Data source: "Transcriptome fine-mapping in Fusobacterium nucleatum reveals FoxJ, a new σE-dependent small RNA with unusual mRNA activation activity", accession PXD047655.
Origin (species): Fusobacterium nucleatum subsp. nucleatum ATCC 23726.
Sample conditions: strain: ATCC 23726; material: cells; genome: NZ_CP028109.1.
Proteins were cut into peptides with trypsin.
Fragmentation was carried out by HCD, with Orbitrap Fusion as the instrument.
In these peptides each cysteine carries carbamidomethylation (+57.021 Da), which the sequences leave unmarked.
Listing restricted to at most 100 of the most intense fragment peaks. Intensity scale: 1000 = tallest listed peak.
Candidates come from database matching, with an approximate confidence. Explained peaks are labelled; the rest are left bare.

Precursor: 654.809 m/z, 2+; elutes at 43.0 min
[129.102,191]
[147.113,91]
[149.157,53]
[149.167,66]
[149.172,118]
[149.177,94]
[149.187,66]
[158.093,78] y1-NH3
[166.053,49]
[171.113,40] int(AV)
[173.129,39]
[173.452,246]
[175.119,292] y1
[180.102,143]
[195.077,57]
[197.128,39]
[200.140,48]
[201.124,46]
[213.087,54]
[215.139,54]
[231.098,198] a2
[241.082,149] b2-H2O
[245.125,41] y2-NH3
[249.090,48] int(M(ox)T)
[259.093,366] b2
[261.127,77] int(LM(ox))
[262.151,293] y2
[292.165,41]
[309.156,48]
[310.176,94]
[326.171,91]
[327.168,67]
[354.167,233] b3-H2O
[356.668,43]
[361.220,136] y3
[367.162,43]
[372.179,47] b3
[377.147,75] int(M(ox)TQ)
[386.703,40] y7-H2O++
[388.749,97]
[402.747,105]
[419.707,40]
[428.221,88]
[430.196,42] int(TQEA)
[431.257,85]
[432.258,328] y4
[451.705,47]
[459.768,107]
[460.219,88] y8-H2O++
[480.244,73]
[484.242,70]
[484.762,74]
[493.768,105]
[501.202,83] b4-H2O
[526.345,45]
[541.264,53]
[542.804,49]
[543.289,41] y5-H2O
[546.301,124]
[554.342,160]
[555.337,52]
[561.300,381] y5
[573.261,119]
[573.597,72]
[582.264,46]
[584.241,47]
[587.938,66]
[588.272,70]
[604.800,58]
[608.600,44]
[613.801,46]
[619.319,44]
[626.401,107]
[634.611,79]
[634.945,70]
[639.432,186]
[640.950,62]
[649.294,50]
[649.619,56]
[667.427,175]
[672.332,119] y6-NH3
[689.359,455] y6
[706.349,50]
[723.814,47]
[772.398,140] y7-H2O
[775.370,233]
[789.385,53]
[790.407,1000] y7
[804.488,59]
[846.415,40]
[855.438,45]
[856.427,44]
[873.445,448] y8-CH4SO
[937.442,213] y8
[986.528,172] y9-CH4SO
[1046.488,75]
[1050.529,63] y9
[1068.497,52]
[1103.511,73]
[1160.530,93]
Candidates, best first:
1) EELM(ox)TQEAVSR - 0.99
Calculated mass: 1307.6027 Da
Intensity explained: 51%
Measured neutral mass: 1307.603 Da
Peptide ends: one end was not made by the enzyme
Stretches of unproven order: none